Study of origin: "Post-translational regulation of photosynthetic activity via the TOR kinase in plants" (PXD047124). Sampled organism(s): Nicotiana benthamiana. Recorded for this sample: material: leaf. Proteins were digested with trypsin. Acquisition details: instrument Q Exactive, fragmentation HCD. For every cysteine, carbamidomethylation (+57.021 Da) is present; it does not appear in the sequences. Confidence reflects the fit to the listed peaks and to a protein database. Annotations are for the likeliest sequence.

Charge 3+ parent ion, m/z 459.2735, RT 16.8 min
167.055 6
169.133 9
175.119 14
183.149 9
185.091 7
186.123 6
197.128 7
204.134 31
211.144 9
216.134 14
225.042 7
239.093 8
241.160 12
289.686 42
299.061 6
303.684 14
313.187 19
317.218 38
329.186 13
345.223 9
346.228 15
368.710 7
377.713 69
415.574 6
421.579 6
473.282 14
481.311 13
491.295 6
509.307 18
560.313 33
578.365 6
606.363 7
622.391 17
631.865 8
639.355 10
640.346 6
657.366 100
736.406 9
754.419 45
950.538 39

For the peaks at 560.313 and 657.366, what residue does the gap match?
A residue mass of 97.053, that of proline (P), matches the observed gap of 97.053.

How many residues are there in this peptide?
It has 13 residues.

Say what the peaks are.
int(PV-CO) 169.13 | y1 175.12 | a2 183.15 | int(PS) 185.09 | int(PV) 197.13 | b2 211.14 | int(SK) 216.13 | int(PSK) 313.19 | y6++ 329.19 | y3 345.22 | y7-H2O++ 368.71 | y7++ 377.71 | y12+++ 421.58 | y4 473.28 | int(PSKPV) 509.31 | y5 560.31 | int(PSKPVP) 606.36 | b6 622.39 | y12++ 631.87 | y6-H2O 639.36 | y6-NH3 640.35 | y6 657.37 | y7-H2O 736.41 | y7 754.42 | y9 950.54

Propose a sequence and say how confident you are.
LPSKPVPPSQAVR [confident]